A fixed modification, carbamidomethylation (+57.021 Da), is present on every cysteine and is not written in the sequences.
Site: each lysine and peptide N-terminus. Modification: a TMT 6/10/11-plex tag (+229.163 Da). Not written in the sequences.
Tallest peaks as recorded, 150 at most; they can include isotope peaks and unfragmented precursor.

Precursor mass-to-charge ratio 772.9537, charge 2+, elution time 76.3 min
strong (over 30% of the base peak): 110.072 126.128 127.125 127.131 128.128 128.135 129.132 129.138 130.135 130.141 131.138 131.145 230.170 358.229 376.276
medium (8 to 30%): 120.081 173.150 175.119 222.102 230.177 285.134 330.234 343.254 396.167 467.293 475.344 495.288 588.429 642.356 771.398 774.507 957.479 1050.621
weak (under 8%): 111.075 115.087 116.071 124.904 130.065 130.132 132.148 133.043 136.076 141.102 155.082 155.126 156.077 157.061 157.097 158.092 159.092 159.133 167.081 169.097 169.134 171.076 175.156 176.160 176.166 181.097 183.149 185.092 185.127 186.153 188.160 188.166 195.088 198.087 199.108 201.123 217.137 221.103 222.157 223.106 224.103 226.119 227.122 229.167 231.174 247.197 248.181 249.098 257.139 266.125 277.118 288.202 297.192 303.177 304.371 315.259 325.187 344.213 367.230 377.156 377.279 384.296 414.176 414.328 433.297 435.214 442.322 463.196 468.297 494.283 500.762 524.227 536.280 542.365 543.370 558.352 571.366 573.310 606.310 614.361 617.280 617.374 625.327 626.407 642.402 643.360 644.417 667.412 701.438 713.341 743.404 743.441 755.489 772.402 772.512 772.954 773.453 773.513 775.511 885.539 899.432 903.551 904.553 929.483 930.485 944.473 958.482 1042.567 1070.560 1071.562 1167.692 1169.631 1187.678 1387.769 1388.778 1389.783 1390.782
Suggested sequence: QHFEWLVK (firm, 99%)
Modified residues: only the fixed ones
Calculated mass: 1543.8917 Da
Explained intensity: 76%
Bonds covered: 6 of 7
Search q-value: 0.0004
Protein match: Prolyl endopeptidase (PREP, P48147)
Protein positions: 606-613
Precursor neutral mass: 1543.893 Da
Stretches of unproven order: E4-W5
Fragment assignments: imm. H 110.072; imm. H iso1 111.075; imm. F 120.081; reporter 126.128; reporter 127.125; reporter 127.131; reporter 128.128; reporter 128.135; reporter 129.132; reporter 129.138; reporter 130.132; reporter 130.135; reporter 130.141; reporter 131.138; reporter 131.145; reporter iso1 132.148; imm. W 159.092; cleaved tag 230.170; cleaved tag iso1 231.174; int(HF-CO) 257.139; int(FE) 277.118; int(HF) 285.134; a1 330.234; b1 358.229; y1 376.276; y1 iso1 377.279; int(HFE-H2O) 396.167; int(HFE) 414.176; int(FEW) 463.196; a2 467.293; a2 iso1 468.297; y2 475.344; b2 495.288; y3 588.429; a3 614.361; b3-NH3 625.327; b3 642.356; b3 iso1 643.360; precursor(2+) 772.954; precursor(2+) iso1 773.453; y5-H2O 885.539; y5 903.551; y5 iso1 904.553; a5 929.483; a5 iso1 930.485; b5 957.479; b5 iso1 958.482; a6 1042.567; y6 1050.621; b6 1070.560; b6 iso1 1071.562; b7 1169.631; y7 1187.678

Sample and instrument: This one is from Homo sapiens. Peptides were generated by digestion with trypsin. Recorded with HCD fragmentation (instrument: Q Exactive HF).